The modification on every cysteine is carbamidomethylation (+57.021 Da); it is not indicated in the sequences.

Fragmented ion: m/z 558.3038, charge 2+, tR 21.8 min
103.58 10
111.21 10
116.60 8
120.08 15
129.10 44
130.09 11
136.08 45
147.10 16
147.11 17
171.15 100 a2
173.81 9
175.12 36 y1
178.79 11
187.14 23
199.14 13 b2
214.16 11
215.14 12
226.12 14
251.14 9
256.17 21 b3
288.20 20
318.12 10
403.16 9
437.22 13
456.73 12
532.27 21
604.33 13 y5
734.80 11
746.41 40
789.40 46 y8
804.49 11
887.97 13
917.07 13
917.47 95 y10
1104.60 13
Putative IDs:
1. VVGAGGAVVACR, 0.75
Neutral mass: 1114.593 Da

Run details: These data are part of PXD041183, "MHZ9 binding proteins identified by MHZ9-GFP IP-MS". The sample was taken from Oryza sativa. Sample conditions: material: etiolated seedlings; treatment: ethylene; dose: 10 μL/L; time: 8 h ethylene, 2-day-old seedlings; extract: GFP-Trap immunoprecipitation. Proteolysis was carried out with trypsin. Data were collected on Q Exactive.